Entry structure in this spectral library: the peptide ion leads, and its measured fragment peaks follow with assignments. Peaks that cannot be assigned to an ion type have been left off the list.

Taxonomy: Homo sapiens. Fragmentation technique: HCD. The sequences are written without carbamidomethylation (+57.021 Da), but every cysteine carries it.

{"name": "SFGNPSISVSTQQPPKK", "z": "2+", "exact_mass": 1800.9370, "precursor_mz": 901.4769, "mzs": [120.081, 129.102, 147.113, 157.097, 167.081, 172.071, 185.092, 207.112, 212.103, 226.154, 235.107, 274.118, 275.207, 280.165, 281.123, 292.129, 298.175, 299.134, 319.139, 323.207, 372.260, 378.177, 385.207, 389.144, 406.171, 445.203, 448.256, 451.229, 451.302, 469.312, 486.197, 572.245, 573.228, 580.343, 590.256, 597.370, 703.341, 708.403, 826.476, 913.508, 1012.576, 1081.599, 1082.586, 1099.608, 1212.693, 1299.725, 1378.767, 1396.775], "intensities": [0.06, 0.04, 0.03, 0.06, 0.08, 0.03, 0.14, 0.58, 0.03, 0.08, 0.34, 0.04, 0.03, 0.10, 0.03, 0.17, 0.06, 0.02, 0.07, 0.19, 0.11, 0.05, 0.07, 0.02, 0.14, 0.03, 0.02, 0.02, 0.05, 1.00, 0.06, 0.03, 0.03, 0.08, 0.03, 0.05, 0.03, 0.02, 0.09, 0.28, 0.14, 0.02, 0.03, 0.43, 0.10, 0.11, 0.03, 0.29], "assignment": ["F immonium", "y1-H2O", "y1", "PS-CO internal", "PS-H2O internal", "GN internal", "PS internal", "a2", "NP internal", "PK internal", "b2", "b3-H2O", "y2", "PSI-H2O internal", "NPS-H2O internal", "b3", "PSI internal", "NPS internal", "FGN internal", "PPK internal", "y3", "a4", "PSIS internal", "b4-NH3", "b4", "STQQ internal", "y8-H2O(2+)", "QQPP internal", "y4-H2O", "y4", "b5-NH3", "b6-H2O", "b6-NH3", "y5-NH3", "b6", "y5", "b7", "y6-NH3", "y7", "y8", "y9", "y10-H2O", "y10-NH3", "y10", "y11", "y12", "y13-H2O", "y13"]}
Chance of being right: 0.99

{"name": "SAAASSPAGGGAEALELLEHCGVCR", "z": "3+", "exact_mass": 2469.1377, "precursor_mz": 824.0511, "mzs": [110.072, 129.102, 131.082, 141.103, 143.082, 157.097, 159.077, 169.098, 175.119, 185.092, 212.103, 226.117, 230.114, 272.124, 283.140, 301.151, 315.130, 340.161, 370.174, 411.198, 491.244, 651.268, 788.330, 914.432, 917.368, 998.469, 1030.457, 1143.542, 1385.676, 1456.704], "intensities": [0.24, 0.24, 0.58, 0.12, 0.13, 0.08, 0.96, 0.22, 0.30, 0.37, 0.33, 0.07, 1.00, 0.12, 0.12, 0.09, 0.12, 0.08, 0.07, 0.10, 0.09, 0.13, 0.47, 0.11, 0.35, 0.25, 0.46, 0.44, 0.09, 0.12], "assignment": ["H immonium", "GV-CO internal", "a2", "PA-CO internal", "AA internal", "GV internal", "b2", "PA internal", "y1", "SP internal", "b3-H2O", "PAG internal", "b3", "SSP internal", "b4-H2O", "b4", "GGAE internal", "PAGGG internal", "b5-H2O", "PAGGGA internal", "y4", "y5", "y6", "y17(2+)", "y7", "y19(2+)", "y8", "y9", "y11", "y12"]}
Chance of being right: 0.99

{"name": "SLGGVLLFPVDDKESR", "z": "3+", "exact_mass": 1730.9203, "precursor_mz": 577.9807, "mzs": [120.081, 169.134, 173.129, 175.120, 183.113, 197.129, 199.181, 201.124, 213.160, 214.119, 227.176, 228.135, 233.165, 245.128, 258.145, 261.160, 262.151, 270.182, 297.156, 312.156, 315.167, 327.203, 374.244, 386.240, 396.225, 414.234, 464.232, 473.236, 519.290, 537.769, 546.771, 555.280, 603.315, 634.316, 659.856, 749.341, 766.408, 848.411, 927.447, 928.441, 945.465, 1074.514, 1092.535, 1205.618], "intensities": [0.09, 0.05, 1.00, 0.03, 0.01, 0.02, 0.08, 0.21, 0.02, 0.16, 0.10, 0.01, 0.05, 0.01, 0.03, 0.02, 0.07, 0.04, 0.03, 0.02, 0.04, 0.19, 0.02, 0.04, 0.03, 0.03, 0.01, 0.37, 0.11, 0.01, 0.23, 0.01, 0.04, 0.12, 0.07, 0.17, 0.04, 0.09, 0.01, 0.02, 0.90, 0.02, 0.35, 0.12], "assignment": ["F immonium", "PV-CO internal", "a2", "y1", "b2-H2O", "PV internal", "LL-CO internal", "b2", "VL internal", "GGV internal", "LL internal", "LGG internal", "LF-CO internal", "y2-NH3", "b3", "LF internal", "y2", "GVL internal", "b4-H2O", "PVD internal", "b4", "LGGV internal", "LLF internal", "a5", "b5-H2O", "b5", "y8-H2O(2+)", "y8(2+)", "y4", "y9-H2O(2+)", "y9(2+)", "PVDDK internal", "y10(2+)", "y5", "y11(2+)", "y6", "y14(2+)", "y7", "y8-H2O", "y8-NH3", "y8", "y9-H2O", "y9", "y10"]}
Chance of being right: 0.99

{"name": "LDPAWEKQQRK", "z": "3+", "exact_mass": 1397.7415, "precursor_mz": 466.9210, "mzs": [129.102, 141.102, 159.091, 169.096, 201.122, 229.117, 258.125, 344.215, 355.176, 390.882, 408.744, 431.279, 484.218, 493.265, 501.775, 528.780, 537.293, 559.330, 577.309, 585.820, 643.335, 687.424, 816.470, 1002.549, 1073.583], "intensities": [0.03, 0.08, 0.06, 0.06, 0.27, 0.18, 0.02, 0.02, 0.05, 0.46, 0.02, 0.03, 0.03, 0.02, 0.25, 0.03, 0.39, 0.06, 0.07, 1.00, 0.16, 0.10, 0.09, 0.10, 0.04], "assignment": ["y1-H2O", "PA-CO internal", "W immonium", "PA internal", "a2", "b2", "AW internal", "y5(2+)", "PAW internal", "y9(3+)", "y6(2+)", "y3", "PAWE internal", "y7-NH3(2+)", "y7(2+)", "y8-NH3(2+)", "y8(2+)", "y4", "y9-NH3(2+)", "y9(2+)", "y10(2+)", "y5", "y6", "y7", "y8"]}
Chance of being right: 0.99